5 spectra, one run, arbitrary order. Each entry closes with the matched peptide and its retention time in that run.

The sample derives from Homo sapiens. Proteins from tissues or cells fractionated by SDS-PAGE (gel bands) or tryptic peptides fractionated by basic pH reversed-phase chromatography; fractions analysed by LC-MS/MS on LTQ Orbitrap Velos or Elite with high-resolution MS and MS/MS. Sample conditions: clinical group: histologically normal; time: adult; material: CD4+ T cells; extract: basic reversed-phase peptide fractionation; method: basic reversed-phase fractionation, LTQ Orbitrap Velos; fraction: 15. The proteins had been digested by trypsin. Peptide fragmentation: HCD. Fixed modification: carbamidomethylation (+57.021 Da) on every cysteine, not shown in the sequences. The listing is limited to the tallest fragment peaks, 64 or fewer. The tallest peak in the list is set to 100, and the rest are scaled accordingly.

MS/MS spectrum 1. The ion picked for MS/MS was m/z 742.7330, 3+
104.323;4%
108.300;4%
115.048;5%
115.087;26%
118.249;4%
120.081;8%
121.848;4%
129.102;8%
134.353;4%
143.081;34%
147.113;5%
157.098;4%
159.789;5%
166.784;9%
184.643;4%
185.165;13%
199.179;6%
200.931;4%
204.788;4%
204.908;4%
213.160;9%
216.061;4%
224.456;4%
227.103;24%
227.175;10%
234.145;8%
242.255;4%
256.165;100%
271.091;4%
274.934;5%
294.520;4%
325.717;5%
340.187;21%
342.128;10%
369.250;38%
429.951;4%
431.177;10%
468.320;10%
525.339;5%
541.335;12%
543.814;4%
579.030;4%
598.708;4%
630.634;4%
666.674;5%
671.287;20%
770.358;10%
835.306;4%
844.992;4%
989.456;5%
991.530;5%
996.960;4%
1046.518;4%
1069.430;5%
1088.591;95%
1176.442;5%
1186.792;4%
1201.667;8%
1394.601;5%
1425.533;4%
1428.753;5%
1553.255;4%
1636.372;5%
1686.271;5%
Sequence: [Carbamyl]-VLIVSEDPELPYMRPPLSK [99%]
Labelled peaks:
115.09 → a1
129.10 → y1-H2O
143.08 → b1
147.11 → y1
185.17 → int. IV-CO
199.18 → int. LI-CO
213.16 → int. IV
227.10 → int. PE
227.18 → int. LI
234.15 → y2
256.17 → b2
340.19 → int. PEL
342.13 → int. EDP
369.25 → b3
431.18 → int. VSED
468.32 → b4
541.34 → y5
991.53 → y8
1088.59 → y9
1201.67 → y10
Recorded at 69.3 min

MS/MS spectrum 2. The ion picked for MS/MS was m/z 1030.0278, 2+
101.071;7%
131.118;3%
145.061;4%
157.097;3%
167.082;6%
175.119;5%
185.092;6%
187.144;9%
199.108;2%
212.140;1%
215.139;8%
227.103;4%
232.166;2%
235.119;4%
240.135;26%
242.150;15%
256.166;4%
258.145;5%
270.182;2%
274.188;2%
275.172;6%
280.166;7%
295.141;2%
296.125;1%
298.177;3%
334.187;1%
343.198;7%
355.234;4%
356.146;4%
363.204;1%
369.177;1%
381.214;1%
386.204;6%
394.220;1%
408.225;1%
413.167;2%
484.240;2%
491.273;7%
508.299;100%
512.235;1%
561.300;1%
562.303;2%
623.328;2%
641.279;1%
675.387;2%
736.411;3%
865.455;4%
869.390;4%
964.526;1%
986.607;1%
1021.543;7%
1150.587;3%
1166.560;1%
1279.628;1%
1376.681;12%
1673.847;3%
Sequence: [Carbamyl]-TLQPSLPEEGVELDPHVR [99%]
Labelled peaks:
101.07 → immonium Q
145.06 → b1
157.10 → int. GV
167.08 → int. PS-H2O
175.12 → y1
185.09 → int. PS
199.11 → int. PE-CO
227.10 → int. PE
235.12 → int. PH
240.14 → b2-H2O
242.15 → int. LQ
258.15 → b2
274.19 → y2
280.17 → int. PSL-H2O
298.18 → int. PSL
334.19 → int. PHV
356.15 → int. PEE
369.18 → b3-NH3
386.20 → b3
394.22 → y3-NH3
413.17 → int. PEEG
491.27 → y4-NH3
508.30 → y4
512.24 → int. PEEGV
623.33 → y5
641.28 → int. PEEGVE
736.41 → y6
865.46 → y7
964.53 → y8
1021.54 → y9
1150.59 → y10
1279.63 → y11
1376.68 → y12
1673.85 → y15
Recorded at 49.0 min

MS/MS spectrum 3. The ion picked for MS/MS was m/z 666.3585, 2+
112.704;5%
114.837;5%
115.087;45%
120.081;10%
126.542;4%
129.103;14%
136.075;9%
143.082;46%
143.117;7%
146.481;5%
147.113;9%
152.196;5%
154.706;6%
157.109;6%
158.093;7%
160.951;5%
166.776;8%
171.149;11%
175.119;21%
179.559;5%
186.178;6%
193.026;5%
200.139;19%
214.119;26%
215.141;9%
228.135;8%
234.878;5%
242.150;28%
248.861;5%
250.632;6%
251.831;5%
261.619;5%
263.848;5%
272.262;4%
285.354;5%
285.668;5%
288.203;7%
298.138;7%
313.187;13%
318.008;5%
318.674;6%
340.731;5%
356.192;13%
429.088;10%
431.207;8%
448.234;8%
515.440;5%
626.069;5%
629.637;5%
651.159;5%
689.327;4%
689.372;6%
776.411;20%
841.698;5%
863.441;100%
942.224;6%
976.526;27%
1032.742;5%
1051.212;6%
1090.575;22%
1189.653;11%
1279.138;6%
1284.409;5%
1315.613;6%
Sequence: [Carbamyl]-VVNISSLQCLR [99%]
Labelled peaks:
115.09 → a1
143.08 → b1
157.11 → y1-H2O
158.09 → y1-NH3
175.12 → y1
200.14 → int. NI-CO
214.12 → int. VN
228.14 → int. NI
242.15 → b2
288.20 → y2
356.19 → b3
431.21 → y3-NH3
448.23 → y3
689.37 → y5
776.41 → y6
863.44 → y7
976.53 → y8
1090.58 → y9
Recorded at 60.6 min

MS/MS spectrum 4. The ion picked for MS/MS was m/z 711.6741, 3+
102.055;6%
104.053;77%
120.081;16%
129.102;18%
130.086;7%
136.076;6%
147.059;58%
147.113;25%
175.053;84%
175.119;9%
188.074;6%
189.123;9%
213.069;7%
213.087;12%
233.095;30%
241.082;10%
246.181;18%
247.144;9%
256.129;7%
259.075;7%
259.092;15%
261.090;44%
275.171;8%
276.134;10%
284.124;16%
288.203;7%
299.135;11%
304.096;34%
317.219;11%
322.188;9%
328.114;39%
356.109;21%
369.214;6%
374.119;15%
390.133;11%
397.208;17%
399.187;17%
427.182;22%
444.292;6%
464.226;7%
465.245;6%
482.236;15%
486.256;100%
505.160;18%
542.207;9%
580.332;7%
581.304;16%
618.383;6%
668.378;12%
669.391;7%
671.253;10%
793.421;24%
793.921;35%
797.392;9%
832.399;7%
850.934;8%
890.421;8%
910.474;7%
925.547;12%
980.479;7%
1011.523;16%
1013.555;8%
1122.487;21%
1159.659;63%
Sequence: [Carbamyl]-MEEDPDDVPHGHITSLAVK [99%]
Labelled peaks:
102.06 → immonium E
104.05 → immonium M
129.10 → y1-H2O
130.09 → y1-NH3
147.06 → a1
147.11 → y1
175.05 → b1
246.18 → y2
304.10 → b2
317.22 → y3
328.11 → int. DPD
356.11 → int. EED-H2O
374.12 → int. EED
427.18 → int. PDDV
580.33 → y11++
618.38 → y6
793.42 → y15++
793.92 → y15++ M+1
850.93 → y16++
925.55 → y9
1159.66 → y11
Recorded at 34.9 min

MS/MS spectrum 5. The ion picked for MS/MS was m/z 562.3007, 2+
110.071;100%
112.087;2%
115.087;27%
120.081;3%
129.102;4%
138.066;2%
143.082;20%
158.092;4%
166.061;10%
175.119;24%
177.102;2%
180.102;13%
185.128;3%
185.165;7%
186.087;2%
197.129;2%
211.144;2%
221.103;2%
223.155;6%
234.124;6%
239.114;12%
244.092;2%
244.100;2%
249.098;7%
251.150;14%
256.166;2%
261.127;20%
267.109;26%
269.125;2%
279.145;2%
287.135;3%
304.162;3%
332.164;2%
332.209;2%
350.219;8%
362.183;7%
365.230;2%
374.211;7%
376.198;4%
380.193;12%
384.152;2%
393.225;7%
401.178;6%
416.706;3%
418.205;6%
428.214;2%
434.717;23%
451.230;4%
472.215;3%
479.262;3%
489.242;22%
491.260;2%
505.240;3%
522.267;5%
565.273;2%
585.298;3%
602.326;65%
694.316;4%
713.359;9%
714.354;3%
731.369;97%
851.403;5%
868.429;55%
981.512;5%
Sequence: [Carbamyl]-VIHELANER [99%]
Labelled peaks:
110.07 → immonium H
112.09 → immonium R-NH3
115.09 → a1
143.08 → b1
158.09 → y1-NH3
175.12 → y1
185.13 → int. LA
186.09 → int. AN
223.16 → int. IH-CO
239.11 → int. HE-CO
244.09 → int. NE
249.10 → int. HE-H2O
251.15 → int. IH
256.17 → b2
267.11 → int. HE
287.14 → y2-NH3
304.16 → y2
362.18 → int. IHE-H2O
365.23 → a3
380.19 → int. IHE
393.23 → b3
401.18 → y3-NH3
418.21 → y3
428.21 → int. ELAN
434.72 → y7++
451.23 → int. HELA
472.22 → y4-NH3
489.24 → y4
491.26 → y8++
522.27 → b4
585.30 → y5-NH3
602.33 → y5
713.36 → y6-H2O
731.37 → y6
851.40 → y7-NH3
868.43 → y7
981.51 → y8
Recorded at 35.4 min